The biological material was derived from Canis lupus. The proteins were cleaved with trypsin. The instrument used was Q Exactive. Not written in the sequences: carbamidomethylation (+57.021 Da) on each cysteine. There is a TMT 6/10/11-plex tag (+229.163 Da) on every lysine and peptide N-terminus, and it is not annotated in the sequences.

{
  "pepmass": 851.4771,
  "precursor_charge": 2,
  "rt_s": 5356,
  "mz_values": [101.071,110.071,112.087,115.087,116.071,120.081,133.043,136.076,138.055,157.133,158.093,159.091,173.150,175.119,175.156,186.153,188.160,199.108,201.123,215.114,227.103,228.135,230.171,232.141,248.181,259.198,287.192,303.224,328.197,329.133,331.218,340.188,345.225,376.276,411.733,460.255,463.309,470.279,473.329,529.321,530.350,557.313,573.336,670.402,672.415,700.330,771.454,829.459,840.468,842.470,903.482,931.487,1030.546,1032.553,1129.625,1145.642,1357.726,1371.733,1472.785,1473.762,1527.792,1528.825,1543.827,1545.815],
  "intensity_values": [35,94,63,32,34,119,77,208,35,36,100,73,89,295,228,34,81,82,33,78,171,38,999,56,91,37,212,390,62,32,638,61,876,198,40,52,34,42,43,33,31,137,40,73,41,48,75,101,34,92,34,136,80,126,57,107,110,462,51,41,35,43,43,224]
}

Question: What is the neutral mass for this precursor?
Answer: In daltons, 1700.940, from (m/z − 1.00728) × 2.

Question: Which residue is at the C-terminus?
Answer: The residue is arginine (R).

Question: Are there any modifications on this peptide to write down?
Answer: No.

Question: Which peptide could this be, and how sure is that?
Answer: TPEITCVVLDLGR
Chance of being right: 99%

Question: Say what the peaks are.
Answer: 175.119 = y(1) +R; 232.141 = y(2) +G; 345.225 = y(3) +L; 460.255 = y(4) +D; 573.336 = y(5) +L; 1032.553 = y(9); 1145.642 = y(10) +I; 1371.733 = y(12) +PE; 331.218 = b(1) +T; 557.313 = b(3) +PE; 670.402 = b(4) +I; 771.454 = b(5) +T; 931.487 = b(6) +C; 1030.546 = b(7) +V; 1129.625 = b(8) +V; 1357.726 = b(10) +LD; 158.093 = y(1)-NH3; 215.114 = y(2)-NH3; 328.197 = y(3)-NH3; 303.224 = a(1); 529.321 = a(3); 903.482 = a(6); 842.470 = prec-H2O 2+; 199.108 = internal PE-CO; 227.103 = internal PE; 340.188 = internal PEI; 112.087 = immonium R-NH3; 133.043 = immonium C(cam); 230.171 = intact tag